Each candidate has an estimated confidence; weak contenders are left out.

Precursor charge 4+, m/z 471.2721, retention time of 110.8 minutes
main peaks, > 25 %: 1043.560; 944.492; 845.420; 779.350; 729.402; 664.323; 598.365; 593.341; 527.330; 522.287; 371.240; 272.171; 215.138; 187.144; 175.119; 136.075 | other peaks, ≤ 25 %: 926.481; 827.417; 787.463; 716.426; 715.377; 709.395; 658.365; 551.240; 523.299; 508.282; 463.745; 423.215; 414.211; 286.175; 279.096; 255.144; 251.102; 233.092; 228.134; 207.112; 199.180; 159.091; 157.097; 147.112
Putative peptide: EHRPPIDVVIQAGVVPR
Reliability: confident
Formula: C84H140N26O23
Monoisotopic mass: 1881.0585 Da
Mass error: +0.4 ppm
Share of listed intensity explained: 45%
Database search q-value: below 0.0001
Source protein: Importin subunit alpha (SRP1, Q02821)
Residues the ladder does not order: E1-D7, I10-Q11, G13-V14
Fragment ions: 175.119 is y1 | 272.171 is y2 | 371.240 is y3 | 527.330 is y5 | 598.365 is y6 | 845.420 is b7 | 944.492 is b8 | 1043.560 is b9 | 522.287 is b9²⁺ | 255.144 is y2-NH3 | 709.395 is y7-NH3 | 827.417 is b7-H2O | 414.211 is b7-H2O²⁺ | 926.481 is b8-H2O | 463.745 is b8-H2O²⁺ | 157.097 is int. GV | 228.134 is int. AGV

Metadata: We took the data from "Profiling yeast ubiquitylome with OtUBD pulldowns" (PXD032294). In terms of species, the sample is from Saccharomyces cerevisiae. Conditions of this sample: material: whole cell lysate, affinity pulldown eluate; medium: YPD; time: mid-exponential phase. Enzyme: trypsin. Instrument: Q Exactive.